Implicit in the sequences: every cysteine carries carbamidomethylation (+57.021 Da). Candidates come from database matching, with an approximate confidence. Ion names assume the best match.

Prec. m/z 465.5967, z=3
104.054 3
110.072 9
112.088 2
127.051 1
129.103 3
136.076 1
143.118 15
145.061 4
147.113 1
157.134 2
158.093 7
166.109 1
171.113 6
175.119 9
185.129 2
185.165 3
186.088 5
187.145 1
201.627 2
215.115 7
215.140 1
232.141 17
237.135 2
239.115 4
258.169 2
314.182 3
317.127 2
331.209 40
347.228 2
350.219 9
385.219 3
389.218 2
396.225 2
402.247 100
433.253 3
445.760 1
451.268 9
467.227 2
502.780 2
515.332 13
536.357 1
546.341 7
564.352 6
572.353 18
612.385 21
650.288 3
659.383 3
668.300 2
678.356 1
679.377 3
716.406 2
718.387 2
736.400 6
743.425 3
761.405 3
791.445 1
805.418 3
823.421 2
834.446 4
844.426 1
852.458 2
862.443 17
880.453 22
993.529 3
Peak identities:
175.119  y_1 +R
232.141  y_2 +G
331.209  y_3 +V
166.109  y_3^2
402.247  y_4 +A
201.627  y_4^2
515.332  y_5 +L
258.169  y_5^2
572.353  y_6 +G
659.383  y_7 +S
716.406  y_8 +G
350.219  b_3 +LVH
451.268  b_4 +T
564.352  b_5 +L
679.377  b_6 +N(+0.98)
736.400  b_7 +G
880.453  b_9 +SG
158.093  y_1-17
215.115  y_2-17
314.182  y_3-17
385.219  y_4-17
433.253  b_4-18
546.341  b_5-18
718.387  b_7-18
805.418  b_8-18
862.443  b_9-18
185.165  a_2
536.357  a_5
852.458  a_9
127.051  int(GS-18)
143.118  int(GL-28)
145.061  int(GS)
157.134  int(LA-28)
171.113  int(GL)
185.129  int(LA)
187.145  int(TL-28)
215.140  int(TL)
237.135  int(VH)
239.115  int(HT)
467.227  int(HTLN(+0.98))
110.072  imm(H)
112.088  imm(R-17)
Peptide candidates: {"LVHTLN(+0.98)GSGLAVGR": "firm"}
Elemental formula: C60H103N19O19 | Theoretical neutral mass: 1393.7678 Da | Precursor mass error: +0.4 ppm | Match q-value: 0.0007 | Protein match: Serine--tRNA ligase (serS, A0A7H8UIK7) | Residues: 384-397 | Order taken from the database: L1-H3

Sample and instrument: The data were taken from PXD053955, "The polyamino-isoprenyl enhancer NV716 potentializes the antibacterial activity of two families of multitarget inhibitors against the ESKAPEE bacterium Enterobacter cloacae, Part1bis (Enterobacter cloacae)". The sample is from Enterobacter cloacae. Conditions of this sample: strain: ATCC 23355; material: cell lysate; extract: streptavidin enrichment of click-labelled proteins. Protease for the digest: trypsin. MS instrument: Q Exactive Plus. These are deconvoluted peaks, so an ion of higher charge, the precursor included, can appear at its 1+ m/z.